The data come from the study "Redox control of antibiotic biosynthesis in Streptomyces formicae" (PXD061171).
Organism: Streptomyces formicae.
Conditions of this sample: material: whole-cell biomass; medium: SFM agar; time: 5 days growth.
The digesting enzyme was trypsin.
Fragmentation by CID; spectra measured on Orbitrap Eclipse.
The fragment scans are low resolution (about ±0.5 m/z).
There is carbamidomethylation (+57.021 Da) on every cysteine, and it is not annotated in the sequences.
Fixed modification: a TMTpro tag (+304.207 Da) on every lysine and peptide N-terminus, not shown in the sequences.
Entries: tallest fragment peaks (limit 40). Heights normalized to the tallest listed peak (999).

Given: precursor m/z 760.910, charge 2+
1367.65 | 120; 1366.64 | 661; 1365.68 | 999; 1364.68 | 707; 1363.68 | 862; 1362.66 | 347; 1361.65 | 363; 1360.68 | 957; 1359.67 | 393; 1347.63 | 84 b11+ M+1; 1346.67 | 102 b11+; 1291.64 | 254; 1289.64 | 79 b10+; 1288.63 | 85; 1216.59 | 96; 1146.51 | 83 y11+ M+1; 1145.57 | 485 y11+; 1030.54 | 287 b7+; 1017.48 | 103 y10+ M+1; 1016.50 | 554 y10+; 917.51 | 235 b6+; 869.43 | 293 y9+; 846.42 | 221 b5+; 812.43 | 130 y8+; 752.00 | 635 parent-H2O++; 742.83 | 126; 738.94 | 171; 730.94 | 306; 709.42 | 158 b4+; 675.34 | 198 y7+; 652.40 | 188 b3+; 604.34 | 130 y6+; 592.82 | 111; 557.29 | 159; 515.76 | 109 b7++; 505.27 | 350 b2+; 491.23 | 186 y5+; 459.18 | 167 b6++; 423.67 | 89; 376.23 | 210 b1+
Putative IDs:
1. AEFGHAITASGR	99%
Molecular formula: C60[13C]7H106N18[15N]2O20
Matched intensity: 42%
Backbone bonds with an ion: 9 of 11
Protein: TolB protein (KY5_0227c, A0A291Q171)
Protein positions: 848-859
Observed mass: 1519.805 Da